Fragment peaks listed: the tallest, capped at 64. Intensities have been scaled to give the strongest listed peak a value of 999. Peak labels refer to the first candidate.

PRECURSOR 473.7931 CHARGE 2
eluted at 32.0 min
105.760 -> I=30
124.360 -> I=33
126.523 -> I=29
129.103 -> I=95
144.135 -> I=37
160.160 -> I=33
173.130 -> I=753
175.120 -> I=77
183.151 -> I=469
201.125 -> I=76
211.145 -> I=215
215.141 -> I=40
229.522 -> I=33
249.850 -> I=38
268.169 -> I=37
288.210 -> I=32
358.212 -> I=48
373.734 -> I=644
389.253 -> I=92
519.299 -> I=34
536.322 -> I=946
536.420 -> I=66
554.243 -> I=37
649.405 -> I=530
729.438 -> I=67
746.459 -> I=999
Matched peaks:
y1 +R: 175.12
y3 +TL: 389.25
y4 +F: 536.32
y5 +L: 649.41
y6 +P: 746.46
y6++: 373.73
b2 +SI: 201.13
y4-NH3: 519.30
y6-NH3: 729.44
a2: 173.13
internal IP-CO: 183.15
internal IP: 211.15
internal TL: 215.14
internal PLF: 358.21
Assignment: SIPLFTLR
Estimated probability: 0.99
Lower-ranked matches: none found
PTMs: none
Error: +7.3 ppm
Explained intensity: 91%
Taxon: Acididesulfobacillus acetoxydans
Neutral mass: 945.572 Da
Order not shown by the fragments: S1-I2, T6-L7

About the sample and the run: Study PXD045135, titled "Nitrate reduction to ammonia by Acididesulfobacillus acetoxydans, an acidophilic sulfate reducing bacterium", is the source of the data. Organism of origin: Acididesulfobacillus acetoxydans. Experimental condition: strain: DSM 29876; material: cells; medium: anoxic basal medium with glycerol and yeast extract; time: mid-exponential phase; treatment: sulfate as electron acceptor (20 mM sulfate). Digested with trypsin. Tandem mass spectra were obtained on Orbitrap Exploris 480 by means of HCD fragmentation.